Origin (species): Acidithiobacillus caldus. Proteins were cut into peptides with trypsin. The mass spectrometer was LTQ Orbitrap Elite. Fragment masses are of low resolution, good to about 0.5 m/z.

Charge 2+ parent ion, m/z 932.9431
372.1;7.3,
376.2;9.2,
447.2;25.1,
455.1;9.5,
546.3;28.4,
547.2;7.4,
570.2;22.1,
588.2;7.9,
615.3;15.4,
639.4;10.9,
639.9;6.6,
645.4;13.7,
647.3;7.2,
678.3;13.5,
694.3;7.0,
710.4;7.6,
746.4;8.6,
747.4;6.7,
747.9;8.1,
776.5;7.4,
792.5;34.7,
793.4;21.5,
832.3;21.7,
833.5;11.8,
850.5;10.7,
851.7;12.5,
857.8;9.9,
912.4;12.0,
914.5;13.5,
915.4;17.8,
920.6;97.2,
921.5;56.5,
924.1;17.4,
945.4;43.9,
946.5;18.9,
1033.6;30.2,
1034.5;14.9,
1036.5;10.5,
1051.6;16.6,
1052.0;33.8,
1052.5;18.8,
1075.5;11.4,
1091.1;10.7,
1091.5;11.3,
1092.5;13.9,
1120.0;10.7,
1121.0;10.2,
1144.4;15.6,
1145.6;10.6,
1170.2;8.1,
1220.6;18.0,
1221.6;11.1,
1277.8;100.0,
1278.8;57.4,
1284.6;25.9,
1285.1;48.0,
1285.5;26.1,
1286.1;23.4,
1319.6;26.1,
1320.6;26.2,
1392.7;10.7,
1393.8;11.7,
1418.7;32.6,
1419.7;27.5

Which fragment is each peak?
372.1 b3 | 376.2 y3 | 447.2 y4 | 455.1 b4-H2O | 546.3 y5 | 547.2 y5+i | 570.2 b5-H2O | 588.2 b5 | 639.4 y11^2 | 645.4 y6 | 792.5 y7 | 793.4 y7+i | 832.3 b7 | 833.5 b7+i | 920.6 y8 | 921.5 y8+i | 924.1 precursor-H2O^2 | 945.4 b8 | 946.5 b8+i | 1033.6 y9 | 1034.5 y9+i | 1220.6 b10 | 1221.6 b10+i | 1277.8 y11 | 1278.8 y11+i | 1319.6 b11 | 1320.6 b11+i | 1392.7 y12 | 1393.8 y12+i | 1418.7 b12 | 1419.7 b12+i

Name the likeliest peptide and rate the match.
(pyro)-QMETDPFIQFVVANDK, high

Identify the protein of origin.
30S ribosomal protein S1 (BAE27_06585, A0A1E7YN56), residues 444 to 459.

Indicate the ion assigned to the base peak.
Ion: y11. m/z: 1277.8. Corresponds to the last 11 residues (PFIQFVVANDK), charge 1+.